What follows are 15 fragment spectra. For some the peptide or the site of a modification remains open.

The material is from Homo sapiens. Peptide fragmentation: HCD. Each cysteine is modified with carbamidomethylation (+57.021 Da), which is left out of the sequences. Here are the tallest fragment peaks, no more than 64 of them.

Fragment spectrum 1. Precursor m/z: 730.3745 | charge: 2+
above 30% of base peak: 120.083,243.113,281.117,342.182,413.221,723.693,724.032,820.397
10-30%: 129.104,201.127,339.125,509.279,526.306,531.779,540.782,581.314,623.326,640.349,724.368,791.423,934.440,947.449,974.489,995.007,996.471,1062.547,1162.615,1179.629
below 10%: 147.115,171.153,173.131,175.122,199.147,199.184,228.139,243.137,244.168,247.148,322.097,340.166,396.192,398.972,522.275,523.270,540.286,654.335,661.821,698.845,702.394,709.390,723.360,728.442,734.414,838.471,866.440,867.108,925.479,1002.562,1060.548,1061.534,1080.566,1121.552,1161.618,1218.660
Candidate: KQVELFFYDTK(ac)
Confidence: doubtful, 30%
Alternatives: (ac)-KQVELFFYDTK (doubtful, 10%)
Neutral mass: 1458.734 Da
Ion assignments for the first candidate: immonium F at 120.083

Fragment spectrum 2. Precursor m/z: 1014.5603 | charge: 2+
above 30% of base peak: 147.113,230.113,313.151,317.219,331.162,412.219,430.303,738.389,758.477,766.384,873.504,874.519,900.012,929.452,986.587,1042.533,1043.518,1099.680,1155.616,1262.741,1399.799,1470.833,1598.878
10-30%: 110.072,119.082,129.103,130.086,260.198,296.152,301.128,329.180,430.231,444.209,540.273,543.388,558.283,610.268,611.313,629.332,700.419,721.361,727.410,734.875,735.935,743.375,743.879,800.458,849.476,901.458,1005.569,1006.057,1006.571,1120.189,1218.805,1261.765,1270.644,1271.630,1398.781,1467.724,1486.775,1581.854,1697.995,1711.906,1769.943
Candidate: TQTVQAHYILN(deam)GGTLLGLK
Confidence: confident, 99%
Modifications: deamidation on N11; Explained intensity: 83%; Protein match: Alpha-2-macroglobulin (A2M, P01023); Neutral mass: 2027.106 Da
Ion assignments: y(3) at 317.219, b(2) at 230.113, y(9) at 873.504, y(13) at 1399.799, y(8) at 758.477, y(12) at 1262.741, b(8) at 929.452, y(10) at 986.587, b(3) at 331.162, b(7) at 766.384, b(10) at 1155.616, b(9) at 1042.533, y(4) at 430.303, y(11) at 1099.680, y(1) at 147.113, b(3)-H2O at 313.151, y(14) at 1470.833, y(15) at 1598.878, b(4)-H2O at 412.219, y(17)(2+) at 900.012, a(7) at 738.389, b(11) at 1270.644, precursor-NH3(2+) at 1006.057, b(6) at 629.332, b(6)-H2O at 611.313, y(1)-H2O at 129.103, a(8) at 901.458, y(2) at 260.198, b(4) at 430.231, int(QTV) at 329.180, b(5) at 558.283, b(14)(2+) 13C at 743.879, y(1)-NH3 at 130.086, y(15)-NH3 at 1581.854, b(16) at 1711.906, y(5) at 543.388, y(16)(2+) at 849.476, immonium H at 110.072, y(14)-NH3(2+) at 727.410, b(5)-H2O at 540.273, b(14)(2+) at 743.375, b(14)-H2O at 1467.724, int(HY) at 301.128

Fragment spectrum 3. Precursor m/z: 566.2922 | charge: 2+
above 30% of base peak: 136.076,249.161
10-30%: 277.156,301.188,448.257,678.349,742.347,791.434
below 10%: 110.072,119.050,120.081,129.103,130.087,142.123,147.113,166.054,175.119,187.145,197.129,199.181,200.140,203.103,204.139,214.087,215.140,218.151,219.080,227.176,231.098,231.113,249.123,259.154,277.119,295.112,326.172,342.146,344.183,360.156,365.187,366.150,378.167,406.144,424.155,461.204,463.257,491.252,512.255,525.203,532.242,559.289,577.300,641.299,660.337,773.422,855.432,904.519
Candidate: YIITEFM(ox)AK
Confidence: confident, 99%
Modifications: oxidation on M7; Explained intensity: 93%; Protein match: Tyrosine-protein kinase HCK (HCK, P08631); Neutral mass: 1130.570 Da
Ion assignments: immonium Y at 136.076, a(2) at 249.161, y(7)-CH4SO at 791.434, y(6)-CH4SO at 678.349, b(2) at 277.156, y(6) at 742.347, y(4)-CH4SO at 448.257, y(3)-CH4SO at 301.188, y(3) at 365.187, y(4) at 512.255, y(7) at 855.432, int(TE) at 231.098, y(2) at 218.151, y(1)-H2O at 129.103, int(TEF) at 378.167, y(5)-CH4SO at 577.300, int(ITE-H2O) at 326.172, y(5) at 641.299, y(1) at 147.113, immonium F at 120.081, int(II-CO) at 199.181, int(IT) at 215.140, int(FM(ox)) at 295.112, int(IT-H2O) at 197.129, int(ITE) at 344.183, int(IT-CO) at 187.145, int(TEFM(ox)) at 525.203, int(ITEF) at 491.252, int(TEF-H2O) at 360.156, int(EFM(ox)-H2O) at 406.144, int(FM(ox)A) at 366.150, int(EFM(ox)) at 424.155, y(1)-NH3 at 130.087, y(8)-CH4SO at 904.519, int(TE-CO) at 203.103, y(2)-H2O at 200.140, int(EF) at 277.119, int(II) at 227.176, int(M(ox)A) at 219.080, int(EF-CO) at 249.123

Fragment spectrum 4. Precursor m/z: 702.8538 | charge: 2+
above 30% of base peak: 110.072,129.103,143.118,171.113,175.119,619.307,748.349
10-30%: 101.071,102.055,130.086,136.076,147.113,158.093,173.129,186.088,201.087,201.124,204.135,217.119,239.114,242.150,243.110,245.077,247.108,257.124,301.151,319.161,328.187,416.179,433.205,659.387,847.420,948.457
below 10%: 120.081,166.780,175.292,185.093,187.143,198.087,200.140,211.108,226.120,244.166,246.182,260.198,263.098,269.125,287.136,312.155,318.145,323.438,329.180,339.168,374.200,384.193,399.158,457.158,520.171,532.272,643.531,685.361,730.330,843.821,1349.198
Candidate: GLANTTVESVNDGK
Confidence: confident, 99%
Modifications: none; Explained intensity: 49%; Protein match: Dihydropyrimidine dehydrogenase [NADP(+)] (DPYD, Q12882); Neutral mass: 1403.693 Da
Ion assignments: a(2) at 143.118, y(1)-H2O at 129.103, b(2) at 171.113, y(7) at 748.349, y(6) at 619.307, y(8) at 847.420, y(1) at 147.113, y(4) at 433.205, y(2) at 204.135, b(3) at 242.150, y(3)-H2O at 301.151, y(3) at 319.161, y(1)-NH3 at 130.086, immonium E at 102.055, y(9) at 948.457, y(4)-NH3 at 416.179, y(5) at 532.272, int(ANT) at 287.136, int(ANT-H2O) at 269.125, b(4)-NH3 at 339.168

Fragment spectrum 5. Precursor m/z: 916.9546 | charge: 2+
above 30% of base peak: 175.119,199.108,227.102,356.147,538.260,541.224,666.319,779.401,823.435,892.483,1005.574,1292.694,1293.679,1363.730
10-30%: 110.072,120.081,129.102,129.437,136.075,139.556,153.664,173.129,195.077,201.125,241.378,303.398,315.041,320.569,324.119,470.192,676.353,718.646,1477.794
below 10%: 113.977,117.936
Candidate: PEENAGTELLLQSFER
Confidence: confident, 99%
Modifications: none; Explained intensity: 67%; Protein match: Protein-lysine N-methyltransferase EEF2KMT (EEF2KMT, Q96G04); Neutral mass: 1831.895 Da
Ion assignments: b(2) at 227.102, y(6) at 779.401, y(11) at 1292.694, y(7) at 892.483, y(5) at 666.319, a(2) at 199.108, y(4) at 538.260, y(1) at 175.119, y(8) at 1005.574, b(5) at 541.224, y(12) at 1363.730, b(3) at 356.147, y(13) at 1477.794, b(4) at 470.192, immonium F at 120.081

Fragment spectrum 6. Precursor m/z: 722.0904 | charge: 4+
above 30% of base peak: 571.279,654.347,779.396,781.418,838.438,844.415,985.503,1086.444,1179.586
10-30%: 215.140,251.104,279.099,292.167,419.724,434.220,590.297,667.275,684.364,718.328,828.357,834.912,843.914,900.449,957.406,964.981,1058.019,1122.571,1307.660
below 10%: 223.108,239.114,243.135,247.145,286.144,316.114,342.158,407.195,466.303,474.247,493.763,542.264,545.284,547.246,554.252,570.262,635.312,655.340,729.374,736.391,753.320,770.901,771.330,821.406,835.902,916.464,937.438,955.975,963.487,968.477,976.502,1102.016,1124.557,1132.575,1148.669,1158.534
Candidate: KYDYNSGEELESYKGHFGPIHCVR
Confidence: confident, 99%
Modifications: only the fixed ones; Explained intensity: 83%; Protein match: Serine-threonine kinase receptor-associated protein (STRAP, Q9Y3F4); Neutral mass: 2884.332 Da
Ion assignments: y(7) at 838.438, y(8) at 985.503, y(4) at 571.279, y(10) at 1179.586, y(13)(2+) at 779.396, y(6) at 781.418, b(9) at 1086.444, y(14)(2+) 13C at 844.415, y(11)(2+) at 654.347, y(3) at 434.220, b(8) at 957.406, y(14)(2+) at 843.914, int(SY) at 251.104, y(9) at 1122.571, y(14)-H2O(2+) at 834.912, y(7)(2+) at 419.724, y(16)(2+) at 964.981, y(18)(2+) at 1058.019, y(5) at 684.364, y(10)(2+) at 590.297, int(YD) at 279.099, b(2) at 292.167, int(EL-CO) at 215.140, b(5)-NH3 at 667.275, b(7) at 828.357, b(3) at 407.195, int(EL) at 243.135, y(16)-H2O(2+) at 955.975, y(7)-NH3 at 821.406, y(4)(2+) at 286.144, a(4) at 542.264, b(4) at 570.262, int(SY-CO) at 223.108, y(4)-NH3 at 554.252, int(GHF) at 342.158, b(6) at 771.330, y(8)-NH3 at 968.477, int(GEE) at 316.114, b(6)-H2O at 753.320

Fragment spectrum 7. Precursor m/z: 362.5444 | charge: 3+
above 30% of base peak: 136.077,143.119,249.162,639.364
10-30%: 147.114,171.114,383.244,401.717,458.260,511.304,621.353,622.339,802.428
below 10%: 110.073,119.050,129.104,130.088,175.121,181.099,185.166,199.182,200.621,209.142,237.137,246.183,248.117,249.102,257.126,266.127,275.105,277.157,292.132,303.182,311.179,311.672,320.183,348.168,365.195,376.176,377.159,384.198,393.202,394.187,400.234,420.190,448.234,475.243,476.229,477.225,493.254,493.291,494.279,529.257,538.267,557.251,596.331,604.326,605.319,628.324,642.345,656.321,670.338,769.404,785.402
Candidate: GILYQQHVK
Confidence: confident, 99%
Modifications: none; Explained intensity: 81%; Protein match: Docking protein 3 (DOK3, Q7L591); Neutral mass: 1084.611 Da
Ion assignments: a(2) at 143.119, immonium Y at 136.077, int(LY-CO) at 249.162, y(5) at 639.364, y(6) at 802.428, y(5)-NH3 at 622.339, y(6)(2+) at 401.717, y(3) at 383.244, b(2) at 171.114, y(4) at 511.304, y(7)(2+) at 458.260, y(1) at 147.114, y(4)-NH3 at 494.279, y(2) at 246.183, int(QQH) at 394.187, y(1)-NH3 at 130.088, int(HV) at 237.137, y(5)-NH3(2+) at 311.672, int(LY) at 277.157, int(YQQH) at 557.251, immonium H at 110.073, y(1)-H2O at 129.104, int(YQ) at 292.132, y(4)-H2O at 493.291, y(6)-NH3(2+) at 393.202, int(HV-CO) at 209.142, int(QHV) at 365.195, int(QH) at 266.127, y(6)-NH3 at 785.402, y(5)(2+) at 320.183, int(QQ) at 257.126, int(QQHV) at 493.254, int(YQQ) at 420.190

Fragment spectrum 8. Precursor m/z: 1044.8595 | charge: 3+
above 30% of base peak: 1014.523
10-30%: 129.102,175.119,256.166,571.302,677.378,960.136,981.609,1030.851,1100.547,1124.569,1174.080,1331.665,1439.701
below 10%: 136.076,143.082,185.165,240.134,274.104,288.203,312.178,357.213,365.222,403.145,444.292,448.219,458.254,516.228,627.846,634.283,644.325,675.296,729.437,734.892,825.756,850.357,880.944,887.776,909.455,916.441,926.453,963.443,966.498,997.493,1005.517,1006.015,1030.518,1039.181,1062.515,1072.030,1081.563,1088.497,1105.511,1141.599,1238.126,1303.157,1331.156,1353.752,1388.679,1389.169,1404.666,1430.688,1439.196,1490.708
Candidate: (carb)-VITDGEKFGDPLGYEDVIPEADREGVIR
Confidence: confident, 99%
Modifications: carbamylation on the N-terminus; Explained intensity: 76%; Protein match: Integrin alpha-M (ITGAM, P11215); Neutral mass: 3131.557 Da
Ion assignments: y(18)(2+) at 1014.523, y(12)(2+) at 677.378, y(20)(2+) at 1100.547, y(21)(2+) at 1174.080, y(24)(2+) 13C at 1331.665, y(1) at 175.119, y(26)(2+) 13C at 1439.701, b(2) at 256.166, y(10)-NH3 at 1124.569, y(10)(2+) at 571.302, b(10) at 1105.511, y(6) at 729.437, precursor-NH3(3+) at 1039.181, y(6)(2+) at 365.222, y(18)-NH3(2+) at 1006.015, y(22)(2+) at 1238.126, y(16)(2+) at 909.455, int(TDGE) at 403.145, b(1) at 143.082, y(24)(2+) at 1331.156, y(27)(3+) at 997.493, y(4) at 444.292, y(26)(2+) at 1439.196, y(13)(2+) at 734.892, y(19)(2+) at 1072.030, y(2) at 288.203, int(PLGYED) at 675.296, y(10) at 1141.599, b(10)-NH3 at 1088.497, y(25)(2+) at 1388.679, y(18)-H2O(2+) at 1005.517, y(8)(2+) at 458.254, y(11)(2+) at 627.846, b(3) at 357.213, int(TDG) at 274.104, y(12) at 1353.752, y(26)-NH3(2+) at 1430.688, int(KFGD) at 448.219, y(15)(2+) at 880.944, immonium Y at 136.076, b(8)-NH3 at 916.441

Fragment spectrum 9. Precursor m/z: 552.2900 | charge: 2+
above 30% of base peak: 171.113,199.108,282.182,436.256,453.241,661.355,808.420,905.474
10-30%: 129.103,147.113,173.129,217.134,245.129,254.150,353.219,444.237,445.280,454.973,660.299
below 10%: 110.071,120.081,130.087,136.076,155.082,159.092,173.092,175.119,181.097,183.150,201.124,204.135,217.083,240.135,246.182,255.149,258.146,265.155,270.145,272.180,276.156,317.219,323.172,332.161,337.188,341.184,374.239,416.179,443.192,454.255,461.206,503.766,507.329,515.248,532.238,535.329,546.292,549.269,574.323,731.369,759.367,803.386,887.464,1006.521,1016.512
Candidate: PTPFSEAQVK
Confidence: confident, 99%
Modifications: none; Explained intensity: 67%; Protein match: Cyclin-dependent kinase 10 (CDK10, Q15131); Neutral mass: 1102.565 Da
Ion assignments: y(8) at 905.474, y(8)(2+) at 453.241, y(6) at 661.355, a(2) at 171.113, b(2) at 199.108, y(7) at 808.420, int(PF-CO) at 217.134, int(PF) at 245.129, y(1)-H2O at 129.103, int(PFSEAQ) at 660.299, y(8)-H2O(2+) at 444.237, y(1) at 147.113, y(4) at 445.280, immonium F at 120.081, y(9)(2+) at 503.766, b(2)-H2O at 181.097, y(5) at 574.323, y(9) at 1006.521, y(1)-NH3 at 130.087, int(PFSEA) at 532.238, y(3) at 374.239, int(PFSE) at 461.206, y(2) at 246.182, int(PFS) at 332.161, y(8)-H2O at 887.464, int(SE) at 217.083, int(SEAQ) at 416.179

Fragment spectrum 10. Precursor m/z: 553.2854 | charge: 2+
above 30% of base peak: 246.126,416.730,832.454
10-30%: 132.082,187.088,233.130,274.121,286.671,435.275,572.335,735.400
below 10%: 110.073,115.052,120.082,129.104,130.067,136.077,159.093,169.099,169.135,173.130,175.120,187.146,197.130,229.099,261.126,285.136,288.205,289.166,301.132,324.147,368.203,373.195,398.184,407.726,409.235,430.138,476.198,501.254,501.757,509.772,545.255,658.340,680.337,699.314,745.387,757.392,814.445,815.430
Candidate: SWPYHFLR
Confidence: confident, 99%
Modifications: none; Explained intensity: 79%; Protein match: Docking protein 3 (DOK3, Q7L591); Neutral mass: 1104.556 Da
Ion assignments: y(6) at 832.454, a(2) at 246.126, y(6)(2+) at 416.730, y(4) at 572.335, b(2) at 274.121, y(5) at 735.400, y(4)(2+) at 286.671, int(PY-CO) at 233.130, y(3) at 435.275, y(1) at 175.120, y(5)(2+) at 368.203, int(PYH) at 398.184, y(6)-NH3 at 815.430, immonium H at 110.073, int(PY) at 261.126, immonium W at 159.093, immonium Y at 136.077, int(PYHF) at 545.255, y(2) at 288.205, y(7)-NH3(2+) 13C at 501.757, y(7)-NH3(2+) at 501.254, immonium F at 120.082, int(PYHFL) at 658.340, int(HF) at 285.136, int(YH) at 301.132, y(7)(2+) at 509.772

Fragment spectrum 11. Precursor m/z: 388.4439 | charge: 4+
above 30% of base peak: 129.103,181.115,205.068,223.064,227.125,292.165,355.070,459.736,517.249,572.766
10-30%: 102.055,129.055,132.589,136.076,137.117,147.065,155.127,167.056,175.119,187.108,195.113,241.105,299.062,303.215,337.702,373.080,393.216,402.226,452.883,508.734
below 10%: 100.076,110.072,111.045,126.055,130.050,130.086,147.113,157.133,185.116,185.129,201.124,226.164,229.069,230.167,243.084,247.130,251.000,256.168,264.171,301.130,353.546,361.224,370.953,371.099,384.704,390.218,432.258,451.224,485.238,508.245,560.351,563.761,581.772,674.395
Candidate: PPPPEDDENKEKR
Confidence: confident, 99%
Modifications: none; Explained intensity: 36%; Protein match: S-phase kinase-associated protein 1 (SKP1, P63208); Neutral mass: 1549.746 Da
Ion assignments: y(8)(2+) at 517.249, y(7)(2+) at 459.736, y(9)-H2O(2+) at 572.766, b(3) at 292.165, b(2) at 195.113, immonium E at 102.055, y(2) at 303.215, y(6)-H2O(2+) at 393.216, y(6)(2+) at 402.226, y(1) at 175.119, y(8)-NH3(2+) at 508.734, y(11)(3+) at 452.883, y(5)(2+) at 337.702, y(3) at 432.258, y(12)(3+) at 485.238, y(5) at 674.395, y(9)(2+) at 581.772, y(7)-NH3(2+) at 451.224, a(3) at 264.171, y(4) at 560.351, y(8)-H2O(2+) at 508.245

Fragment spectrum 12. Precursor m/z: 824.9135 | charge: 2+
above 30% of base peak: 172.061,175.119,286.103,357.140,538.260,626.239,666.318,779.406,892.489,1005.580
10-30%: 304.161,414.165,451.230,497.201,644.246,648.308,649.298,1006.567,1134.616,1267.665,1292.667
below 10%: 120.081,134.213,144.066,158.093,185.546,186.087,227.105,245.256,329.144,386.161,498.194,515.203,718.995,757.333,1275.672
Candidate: (ac)-ENAGTELLLQSFER
Confidence: confident, 99%
Modifications: acetylation on the N-terminus; Explained intensity: 93%; Protein match: Protein-lysine N-methyltransferase EEF2KMT (EEF2KMT, Q96G04); Neutral mass: 1647.812 Da
Ion assignments: b(2) at 286.103, y(4) at 538.260, y(6) at 779.406, y(5) at 666.318, b(6)-H2O at 626.239, b(3) at 357.140, y(7) at 892.489, b(1) at 172.061, y(8) at 1005.580, y(1) at 175.119, y(3) at 451.230, b(5)-H2O at 497.201, y(5)-H2O at 648.308, y(11) at 1292.667, b(6) at 644.246, b(4) at 414.165, y(2) at 304.161, y(9) at 1134.616, y(5)-NH3 at 649.298, y(1)-NH3 at 158.093, y(11)-NH3 at 1275.672, a(3) at 329.144, int(NA) at 186.087, b(7) at 757.333, a(1) at 144.066, b(5) at 515.203, immonium F at 120.081

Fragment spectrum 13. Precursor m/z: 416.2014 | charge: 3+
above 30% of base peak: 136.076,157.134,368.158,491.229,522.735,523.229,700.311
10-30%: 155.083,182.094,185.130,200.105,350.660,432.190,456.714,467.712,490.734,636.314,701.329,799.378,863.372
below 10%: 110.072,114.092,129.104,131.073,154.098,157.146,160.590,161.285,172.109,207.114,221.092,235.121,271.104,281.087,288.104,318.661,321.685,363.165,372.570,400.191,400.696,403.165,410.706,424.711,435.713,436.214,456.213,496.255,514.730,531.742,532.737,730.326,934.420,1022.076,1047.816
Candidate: AIQAYGM(ox)KPHD
Confidence: confident, 99%
Modifications: oxidation on M7; Explained intensity: 71%; Protein match: Calponin-3 (CNN3, Q15417); Neutral mass: 1245.582 Da
Ion assignments: a(2) at 157.134, y(9)-NH3(2+) at 523.229, y(9)-H2O(2+) at 522.735, y(3) at 368.158, immonium Y at 136.076, y(6) at 700.311, y(7)(2+) at 432.190, y(7) at 863.372, y(8)(2+) at 467.712, y(6)(2+) at 350.660, y(6)-CH4SO at 636.314, b(2) at 185.130, y(7)-CH4SO at 799.378, int(QA) at 200.105, y(2) at 271.104, int(QA-CO) at 172.109, y(9)(2+) at 531.742, immonium H at 110.072, y(8)-CH4SO(2+) 13C at 436.214, y(8)-CH4SO(2+) at 435.713, y(6)-CH4SO(2+) at 318.661, y(4) at 496.255, y(7)-CH4SO(2+) at 400.191, y(8) at 934.420, int(PH) at 235.121, int(YG) at 221.092

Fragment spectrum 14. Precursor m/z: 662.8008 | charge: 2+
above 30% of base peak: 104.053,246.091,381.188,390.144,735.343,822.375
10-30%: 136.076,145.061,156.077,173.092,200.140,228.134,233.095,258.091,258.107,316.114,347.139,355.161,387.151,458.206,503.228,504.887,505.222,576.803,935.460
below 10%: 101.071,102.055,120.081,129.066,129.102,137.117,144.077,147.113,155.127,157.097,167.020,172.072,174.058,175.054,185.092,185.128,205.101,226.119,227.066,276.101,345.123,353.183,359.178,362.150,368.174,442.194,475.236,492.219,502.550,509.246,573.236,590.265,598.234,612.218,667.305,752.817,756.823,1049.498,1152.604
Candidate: (carb)-TMNISPEQPQH
Confidence: confident, 99%
Modifications: carbamylation on the N-terminus; Explained intensity: 66%; Protein match: SEC23-interacting protein (SEC23IP, Q9Y6Y8); Neutral mass: 1323.587 Da
Ion assignments: y(7) at 822.375, y(3) at 381.188, y(6) at 735.343, b(3) at 390.144, immonium M at 104.053, int(MN) at 246.091, b(2)-H2O at 258.091, y(1) at 156.077, b(4) at 503.228, b(1) at 145.061, y(8) at 935.460, int(NI-CO) at 200.140, int(PEQ) at 355.161, int(NI) at 228.134, int(EQ) at 258.107, y(9) at 1049.498, immonium Q at 101.071, y(4)-NH3 at 492.219, b(2) at 276.101, int(QP) at 226.119, y(6)(2+) at 368.174, int(SP-CO) at 157.097, immonium E at 102.055, a(3) at 362.150, a(4) at 475.236, y(4) at 509.246, int(SP) at 185.092, int(SPEQ) at 442.194, b(5)-NH3 at 573.236, b(5) at 590.265

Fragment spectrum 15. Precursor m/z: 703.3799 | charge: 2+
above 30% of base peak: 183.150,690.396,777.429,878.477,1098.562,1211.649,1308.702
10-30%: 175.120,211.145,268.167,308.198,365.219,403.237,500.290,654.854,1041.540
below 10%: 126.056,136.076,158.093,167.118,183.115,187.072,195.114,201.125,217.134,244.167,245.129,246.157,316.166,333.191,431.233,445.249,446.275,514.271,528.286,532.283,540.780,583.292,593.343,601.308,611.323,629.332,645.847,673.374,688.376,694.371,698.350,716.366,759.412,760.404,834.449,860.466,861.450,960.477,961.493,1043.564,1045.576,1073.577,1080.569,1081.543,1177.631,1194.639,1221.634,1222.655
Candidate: PPLGYTSPFLSAR
Confidence: confident, 99%
Modifications: none; Explained intensity: 90%; Protein match: Palmitoyltransferase ZDHHC5 (ZDHHC5, Q9C0B5); Neutral mass: 1404.745 Da
Ion assignments: y(10) at 1098.562, y(8) at 878.477, y(11) at 1211.649, y(6) at 690.396, int(PL-CO) at 183.150, y(7) at 777.429, y(12) at 1308.702, y(9) at 1041.540, y(12)(2+) at 654.854, int(PL) at 211.145, int(PLG) at 268.167, a(5) at 500.290, y(1) at 175.120, b(3) at 308.198, b(4) at 365.219, b(5) at 528.286, b(2) at 195.114, immonium Y at 136.076, y(8)-NH3(2+) at 431.233, y(3) at 333.191, precursor-H2O(2+) at 694.371, a(2) at 167.118, b(7) at 716.366, y(12)-H2O(2+) at 645.847, y(3)-NH3 at 316.166, b(6)-H2O at 611.323, b(7)-H2O at 698.350, y(6)-NH3 at 673.374, y(1)-NH3 at 158.093, b(6) at 629.332, y(10)-NH3 at 1081.543, y(7)-H2O at 759.412, y(4) at 446.275, y(8)-H2O at 860.466, y(7)-NH3 at 760.404, y(5) at 593.343, b(10) at 1073.577, int(PF) at 245.129, y(2) at 246.157, int(LS) at 201.125, int(PLGYT) at 532.283, y(8)-NH3 at 861.450, int(PF-CO) at 217.134, int(SPFL) at 445.249, y(10)-H2O(2+) at 540.780, a(10) at 1045.576, int(LS-H2O) at 183.115